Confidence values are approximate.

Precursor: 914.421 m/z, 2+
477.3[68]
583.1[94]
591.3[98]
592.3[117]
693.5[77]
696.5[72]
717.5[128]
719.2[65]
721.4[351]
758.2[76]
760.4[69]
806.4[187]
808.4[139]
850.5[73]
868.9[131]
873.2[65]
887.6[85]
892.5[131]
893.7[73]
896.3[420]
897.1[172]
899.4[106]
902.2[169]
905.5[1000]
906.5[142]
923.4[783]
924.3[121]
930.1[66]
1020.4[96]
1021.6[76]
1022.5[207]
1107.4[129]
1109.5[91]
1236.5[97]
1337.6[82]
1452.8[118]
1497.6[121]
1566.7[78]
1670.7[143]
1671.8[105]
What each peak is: {"591.3": "y5", "719.2": "y6 +Q", "806.4": "y7 +S", "1020.4": "y9 +DV", "1107.4": "y10 +S", "1236.5": "y11 +E", "1337.6": "y12 +T", "1497.6": "y13 +C(+57.02)", "592.3": "b3 +(+229.16)-TC(+57.02)T", "721.4": "b4 +E", "808.4": "b5 +S", "923.4": "b6 +D", "1022.5": "b7 +V", "1109.5": "b8 +S", "1566.7": "b12", "693.5": "a4", "924.3": "b6 13C"}
Candidates, best first:
#1 (+229.16)-TC(+57.02)TESDVSQSQNSR | confident
Chemical formula: C67[13C]4H119N22[15N]O31S
Monoisotopic mass: 1826.8268 Da
Backbone bonds with an ion: 10 of 13
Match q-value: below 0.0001
Species: Homo sapiens
Precursor neutral mass: 1826.827 Da

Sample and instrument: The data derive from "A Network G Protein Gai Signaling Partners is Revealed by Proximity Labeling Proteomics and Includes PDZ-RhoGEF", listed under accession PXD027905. Species sampled: Homo sapiens. Proteolysis was carried out with trypsin. The fragmentation method was CID, and the measurements were made on Orbitrap Fusion. Low-resolution MS/MS; allow 0.5 m/z on fragment masses.